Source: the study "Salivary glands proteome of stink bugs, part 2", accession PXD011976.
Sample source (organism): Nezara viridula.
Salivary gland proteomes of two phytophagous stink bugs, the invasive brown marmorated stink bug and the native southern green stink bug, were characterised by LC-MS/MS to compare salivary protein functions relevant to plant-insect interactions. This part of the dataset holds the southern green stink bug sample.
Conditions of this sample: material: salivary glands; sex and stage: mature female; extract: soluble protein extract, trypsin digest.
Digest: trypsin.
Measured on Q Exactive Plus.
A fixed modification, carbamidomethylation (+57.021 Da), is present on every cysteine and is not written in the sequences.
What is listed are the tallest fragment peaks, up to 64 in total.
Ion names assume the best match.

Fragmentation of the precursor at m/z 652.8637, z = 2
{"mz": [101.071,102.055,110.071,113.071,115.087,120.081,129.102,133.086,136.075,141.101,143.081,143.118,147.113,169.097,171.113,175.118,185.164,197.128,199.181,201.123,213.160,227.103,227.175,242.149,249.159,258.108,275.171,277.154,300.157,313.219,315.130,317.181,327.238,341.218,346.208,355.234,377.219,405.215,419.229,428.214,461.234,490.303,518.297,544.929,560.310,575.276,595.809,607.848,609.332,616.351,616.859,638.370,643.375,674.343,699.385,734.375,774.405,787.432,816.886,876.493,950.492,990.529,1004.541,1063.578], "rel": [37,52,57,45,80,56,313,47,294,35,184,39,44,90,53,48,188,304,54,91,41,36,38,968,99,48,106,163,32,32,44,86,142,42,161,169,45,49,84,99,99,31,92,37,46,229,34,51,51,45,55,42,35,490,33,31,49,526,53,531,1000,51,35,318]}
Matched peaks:
- 115.087: a2
- 129.102: y1-18
- 136.075: imm Y
- 143.081: b2
- 143.118: internal AV-28
- 147.113: y1
- 171.113: internal AV
- 185.164: internal VI-28
- 201.123: y2-17
- 213.160: internal VI
- 242.149: b3
- 249.159: internal IY-28
- 275.171: y3
- 277.154: internal IY
- 315.130: internal DAGA
- 327.238: a4
- 346.208: y4
- 355.234: b4
- 461.234: y5
- 490.303: a5
- 518.297: b5
- 575.276: y6
- 674.343: y7
- 787.432: y8
- 950.492: y9
- 1063.578: y10
First choice: AAVIYIVNDAGAK [99%]
Calculated monoisotopic mass: 1303.7136 Da
Precursor mass error: -0.6 ppm
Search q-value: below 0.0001
Protein: Uncharacterized protein (NEZAVI_LOCUS3164, A0A9P0E7K1)
Protein positions: 199-211
Measured neutral mass: 1303.713 Da